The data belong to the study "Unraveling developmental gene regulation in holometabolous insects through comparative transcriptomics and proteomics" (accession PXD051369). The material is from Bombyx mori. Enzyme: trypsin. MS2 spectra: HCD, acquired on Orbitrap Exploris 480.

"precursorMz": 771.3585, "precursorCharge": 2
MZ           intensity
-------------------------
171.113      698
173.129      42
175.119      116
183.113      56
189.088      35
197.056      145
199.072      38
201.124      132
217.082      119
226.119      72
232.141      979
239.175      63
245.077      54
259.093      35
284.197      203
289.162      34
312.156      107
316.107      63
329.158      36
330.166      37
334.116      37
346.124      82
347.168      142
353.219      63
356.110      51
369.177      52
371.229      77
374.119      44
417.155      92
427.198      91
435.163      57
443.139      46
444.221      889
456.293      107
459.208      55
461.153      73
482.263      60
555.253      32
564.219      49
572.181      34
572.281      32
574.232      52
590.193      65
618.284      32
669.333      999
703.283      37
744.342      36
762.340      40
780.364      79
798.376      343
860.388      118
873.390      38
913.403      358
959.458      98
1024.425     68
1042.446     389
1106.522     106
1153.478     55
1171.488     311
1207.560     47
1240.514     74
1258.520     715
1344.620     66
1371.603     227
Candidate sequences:
- AVLSEEDEPQPN(+0.98)GR | 99%
PTMs: deamidation on N12
Error: +1.2 ppm
Backbone bonds with an ion: 12 of 13
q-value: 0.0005
Observed mass: 1540.702 Da
Residues whose order the peaks leave open: A1-V2
Assignments:
171.113,b2
173.129,int(LS-CO)
175.119,y1
183.113,int(LS-H2O)
189.088,int(SE-CO)
199.072,int(SE-H2O)
201.124,int(LS)
217.082,int(SE)
226.119,int(PQ)
232.141,y2
245.077,int(ED)
259.093,int(EE)
284.197,b3
312.156,int(LSE-H2O)
329.158,y3-H2O
330.166,int(LSE)
346.124,int(SEE)
347.168,y3
353.219,b4-H2O
356.110,int(EED-H2O)
371.229,b4
374.119,int(EED)
427.198,y4-NH3
444.221,y4
459.208,int(LSEE)
461.153,int(SEED)
482.263,b5-H2O
555.253,y5-NH3
572.281,y5
669.333,y6
744.342,b7
780.364,y7-H2O
798.376,y7
873.390,b8
913.403,y8
1024.425,y9-H2O
1042.446,y9
1153.478,y10-H2O
1171.488,y10
1240.514,y11-H2O
1258.520,y11
1371.603,y12